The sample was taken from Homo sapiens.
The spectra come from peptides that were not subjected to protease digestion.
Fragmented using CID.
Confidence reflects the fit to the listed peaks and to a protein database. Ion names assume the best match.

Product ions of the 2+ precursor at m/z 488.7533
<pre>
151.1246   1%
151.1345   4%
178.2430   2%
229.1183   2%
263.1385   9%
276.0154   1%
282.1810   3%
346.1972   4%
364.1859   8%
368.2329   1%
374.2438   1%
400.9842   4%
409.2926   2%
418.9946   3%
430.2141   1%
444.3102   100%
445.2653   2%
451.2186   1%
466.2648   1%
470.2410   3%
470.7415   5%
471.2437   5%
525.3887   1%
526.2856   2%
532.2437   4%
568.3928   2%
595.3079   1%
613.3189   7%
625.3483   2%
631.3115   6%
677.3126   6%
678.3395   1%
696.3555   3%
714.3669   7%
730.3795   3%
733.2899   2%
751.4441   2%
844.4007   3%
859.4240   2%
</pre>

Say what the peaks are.
263.1385 = y2 +PF, 364.1859 = y3 +T, 451.2186 = y4 +S, 677.3126 = y6 +PE, 526.2856 = b5, 613.3189 = b6 +S, 714.3669 = b7 +T, 282.1810 = b3-H2O, 595.3079 = b6-H2O, 696.3555 = b7-H2O

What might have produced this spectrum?
LSVPESTPF
How sure: firm

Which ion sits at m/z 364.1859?
The peak at m/z 364.1859 belongs to y3, i.e. the last 3 residues (TPF), charge 1+.

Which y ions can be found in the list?
y2, y3, y4 and y6.

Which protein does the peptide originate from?
Ubiquitin-fold modifier 1 (UFM1, P61960), residues 21 to 29.